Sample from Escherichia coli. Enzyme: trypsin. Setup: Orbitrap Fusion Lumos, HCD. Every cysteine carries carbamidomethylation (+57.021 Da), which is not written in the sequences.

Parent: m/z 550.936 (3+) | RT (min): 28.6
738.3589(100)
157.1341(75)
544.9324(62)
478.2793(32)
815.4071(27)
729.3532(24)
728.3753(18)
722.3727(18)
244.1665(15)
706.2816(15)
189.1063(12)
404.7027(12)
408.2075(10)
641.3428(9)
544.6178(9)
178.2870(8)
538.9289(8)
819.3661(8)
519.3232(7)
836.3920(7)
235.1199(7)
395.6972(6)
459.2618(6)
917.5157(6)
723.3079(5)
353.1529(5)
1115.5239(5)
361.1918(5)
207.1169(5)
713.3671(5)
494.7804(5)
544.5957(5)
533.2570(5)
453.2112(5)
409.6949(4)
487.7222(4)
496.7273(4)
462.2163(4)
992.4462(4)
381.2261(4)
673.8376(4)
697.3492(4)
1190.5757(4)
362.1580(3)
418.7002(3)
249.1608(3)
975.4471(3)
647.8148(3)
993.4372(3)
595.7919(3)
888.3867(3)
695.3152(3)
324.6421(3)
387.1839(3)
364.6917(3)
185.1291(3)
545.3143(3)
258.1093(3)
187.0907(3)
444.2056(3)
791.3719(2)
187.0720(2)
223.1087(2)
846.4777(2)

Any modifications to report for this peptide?
Yes, as follows: deamidation on N6.

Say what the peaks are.
y2 +PK 244.1665, y3 +H 381.2261, y4 +P 478.2793, y5 +Y 641.3428, y6 +S 728.3753, y6 2+ 364.6917, y7 +S 815.4071, y7 2+ 408.2075, y12 2+ 647.8148, y13 2+ +V 697.3492, b2 +QE 258.1093, b7 723.3079, b7 2+ 362.1580, b8 +L 836.3920, b8 2+ 418.7002, b9 2+ +S 462.2163, b6-H2O 2+ 324.6421, b7-NH3 706.2816, b7-H2O 2+ 353.1529, b8-NH3 819.3661, b8-H2O 2+ 409.6949, b9-H2O 2+ 453.2112, b10-H2O 992.4462, b10-NH3 993.4372, b10-H2O 2+ 496.7273, b13-H2O 2+ 695.3152, prec-H2O 3+ 544.9324, internal PH 235.1199

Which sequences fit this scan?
{"QEVHGN[Deamidated]GLSSYPHPK": "very likely"}

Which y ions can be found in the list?
y2, y3, y4, y5, y6, y7, y12 and y13.

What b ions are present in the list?
b2, b7, b8 and b9.